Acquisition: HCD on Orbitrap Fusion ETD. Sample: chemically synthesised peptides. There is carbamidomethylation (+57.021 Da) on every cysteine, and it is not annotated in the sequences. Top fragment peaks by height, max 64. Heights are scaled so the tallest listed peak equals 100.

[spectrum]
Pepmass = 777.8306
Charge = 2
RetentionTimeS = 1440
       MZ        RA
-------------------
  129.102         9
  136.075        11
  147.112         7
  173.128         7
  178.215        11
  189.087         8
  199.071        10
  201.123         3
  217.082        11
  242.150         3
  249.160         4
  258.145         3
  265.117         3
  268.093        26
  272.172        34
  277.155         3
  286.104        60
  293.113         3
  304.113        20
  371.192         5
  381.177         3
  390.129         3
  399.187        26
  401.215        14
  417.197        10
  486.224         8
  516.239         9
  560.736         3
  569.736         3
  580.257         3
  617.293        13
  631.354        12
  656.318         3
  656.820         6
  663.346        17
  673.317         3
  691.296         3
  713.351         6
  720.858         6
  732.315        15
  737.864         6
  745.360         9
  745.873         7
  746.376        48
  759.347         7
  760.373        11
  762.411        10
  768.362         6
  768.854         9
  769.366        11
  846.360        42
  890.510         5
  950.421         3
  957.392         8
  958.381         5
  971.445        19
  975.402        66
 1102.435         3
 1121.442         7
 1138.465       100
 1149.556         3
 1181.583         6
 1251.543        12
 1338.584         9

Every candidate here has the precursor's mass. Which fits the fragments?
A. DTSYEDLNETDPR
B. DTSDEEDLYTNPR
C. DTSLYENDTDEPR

(C)
The b and y ions that match come to 6 for A, 5 for B and 15 for C.

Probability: 99%
Peaks accounted for: immonium Y at 136.08 | internal SL-CO at 173.13 | a2 at 189.09 | b2-H2O at 199.07 | internal SL at 201.12 | b2 at 217.08 | internal LY-CO at 249.16 | internal YE-CO at 265.12 | y2 at 272.17 | internal LY at 277.16 | b3-H2O at 286.10 | internal YE at 293.11 | b3 at 304.11 | b4-H2O at 399.19 | y3 at 401.22 | b4 at 417.20 | y4 at 516.24 | y9-H2O++ at 560.74 | y9++ at 569.74 | b5 at 580.26 | y5 at 617.29 | b6-H2O at 691.30 | y6 at 732.32 | y7 at 846.36 | y8-H2O at 957.39 | y8-NH3 at 958.38 | y8 at 975.40 | y9-NH3 at 1121.44 | y9 at 1138.47 | y10 at 1251.54 | y11 at 1338.58